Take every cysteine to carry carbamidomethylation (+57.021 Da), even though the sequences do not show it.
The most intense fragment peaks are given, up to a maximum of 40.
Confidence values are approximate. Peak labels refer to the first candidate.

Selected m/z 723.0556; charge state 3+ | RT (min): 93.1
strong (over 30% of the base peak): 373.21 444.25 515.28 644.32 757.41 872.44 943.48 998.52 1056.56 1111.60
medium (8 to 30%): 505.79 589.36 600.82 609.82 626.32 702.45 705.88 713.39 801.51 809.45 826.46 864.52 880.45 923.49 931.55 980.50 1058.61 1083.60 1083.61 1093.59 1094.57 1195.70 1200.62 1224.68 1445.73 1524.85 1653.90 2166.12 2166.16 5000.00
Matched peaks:
m/z 373.21: y3 +PEK
m/z 444.25: y4 +A
m/z 515.28: y5 +A
m/z 644.32: y6 +E
m/z 757.41: y7 +L
m/z 872.44: y8 +D
m/z 943.48: y9 +A
m/z 1056.56: y10 +I
m/z 713.39: b6
m/z 826.46: b7 +I
m/z 998.52: b9 +DG
m/z 1111.60: b10 +L
m/z 1224.68: b11 +I
m/z 705.88: b13(2+) +AD
m/z 626.32: y6-H2O
m/z 809.45: b7-NH3
m/z 923.49: b8-H2O
m/z 980.50: b9-H2O
m/z 1093.59: b10-H2O
m/z 1094.57: b10-NH3
m/z 1083.61: a10
Call: EKLNLDIDGLIADLEAAPEK (firm)
Molecular formula: C95H159N23O34; Theoretical neutral mass: 2166.1420 Da; Neutral mass: 2166.145 Da

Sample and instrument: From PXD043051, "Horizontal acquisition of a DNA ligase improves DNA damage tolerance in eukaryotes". Source organism: Adineta vaga. Sample conditions: material: whole animal soluble protein extract. Proteolytic enzyme: trypsin. Spectrometer: timsTOF Pro.